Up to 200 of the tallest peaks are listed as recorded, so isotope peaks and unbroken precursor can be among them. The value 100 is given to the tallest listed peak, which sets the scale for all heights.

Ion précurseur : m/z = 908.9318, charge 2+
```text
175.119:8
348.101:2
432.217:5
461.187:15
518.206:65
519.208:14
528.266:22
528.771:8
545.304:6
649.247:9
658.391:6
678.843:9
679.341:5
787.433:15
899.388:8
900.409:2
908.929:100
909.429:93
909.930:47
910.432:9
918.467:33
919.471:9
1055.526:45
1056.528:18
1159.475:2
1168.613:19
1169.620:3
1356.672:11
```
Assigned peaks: y1 (175.119), y3 (432.217), y4 (545.304), y5 (658.391), y6 (787.433), y7 (918.467), y8 (1055.526), y8 2+ (528.266), y9 (1168.613), y11 (1356.672), y11 2+ (678.843), b3 (348.101), b4 (461.187), b5 (518.206), b6 (649.247), b8 (899.388), b10 (1159.475), precursor-NH3 2+ (900.409), precursor 2+ (908.929), b5 iso1 (519.208), y8 2+ iso1 (528.771), y11 2+ iso1 (679.341), precursor 2+ iso1 (909.429), precursor 2+ iso2 (909.930), precursor 2+ iso3 (910.432), y7 iso1 (919.471), y8 iso1 (1056.528), y9 iso1 (1169.620)
Peptide: C[+39.9949]GFLGMLHMEIIQER
Conf.: more likely than not
Neutral mass: 1815.849 Da

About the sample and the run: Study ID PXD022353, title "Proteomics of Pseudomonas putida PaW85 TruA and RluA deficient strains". The biological material was derived from Pseudomonas putida KT2440. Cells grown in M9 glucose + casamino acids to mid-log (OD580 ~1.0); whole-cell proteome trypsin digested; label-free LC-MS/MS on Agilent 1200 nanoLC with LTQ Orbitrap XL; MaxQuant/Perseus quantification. The sample: strain: PaW85 (KT2440 isogenic); material: whole cells; genotype: wild type; medium: M9 glucose + casamino acids; time: mid-log phase. Protein cleavage by trypsin. The data come from LTQ Orbitrap XL.